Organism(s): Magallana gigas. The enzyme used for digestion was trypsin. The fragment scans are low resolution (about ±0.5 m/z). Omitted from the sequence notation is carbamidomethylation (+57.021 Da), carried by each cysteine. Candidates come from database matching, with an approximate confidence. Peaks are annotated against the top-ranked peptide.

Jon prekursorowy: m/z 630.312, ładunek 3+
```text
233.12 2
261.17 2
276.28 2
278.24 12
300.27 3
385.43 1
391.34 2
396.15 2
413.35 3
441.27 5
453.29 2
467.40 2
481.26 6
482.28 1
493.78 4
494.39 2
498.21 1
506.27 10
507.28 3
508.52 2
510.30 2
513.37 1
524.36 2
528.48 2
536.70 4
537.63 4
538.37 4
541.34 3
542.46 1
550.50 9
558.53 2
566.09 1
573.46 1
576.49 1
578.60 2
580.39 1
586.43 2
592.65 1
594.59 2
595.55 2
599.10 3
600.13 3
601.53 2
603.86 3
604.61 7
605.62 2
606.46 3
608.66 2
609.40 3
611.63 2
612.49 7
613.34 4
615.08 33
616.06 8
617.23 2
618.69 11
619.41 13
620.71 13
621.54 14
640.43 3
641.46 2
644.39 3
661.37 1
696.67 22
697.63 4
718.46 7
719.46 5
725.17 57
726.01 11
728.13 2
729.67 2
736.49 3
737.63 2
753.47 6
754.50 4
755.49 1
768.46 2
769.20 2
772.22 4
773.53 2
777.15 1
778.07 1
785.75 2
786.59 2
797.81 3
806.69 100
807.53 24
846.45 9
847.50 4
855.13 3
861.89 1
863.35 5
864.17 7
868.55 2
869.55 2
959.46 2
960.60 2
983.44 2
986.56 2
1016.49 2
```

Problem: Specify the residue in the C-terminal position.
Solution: Residue: arginine (R).

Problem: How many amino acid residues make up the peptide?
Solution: It has 15 residues.

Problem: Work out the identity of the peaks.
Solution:
* 493.78 = y8^2
* 615.08 = y10^2 +EI
* 696.67 = y11^2 +Y
* 725.17 = y12^2 +G
* 806.69 = y13^2 +Y
* 278.24 = b2 +YN
* 441.27 = b3 +Y
* 550.50 = y9^2 or b9^2

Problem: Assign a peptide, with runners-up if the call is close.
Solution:
#1 YNYGYEIPVDVLCKR (almost certain)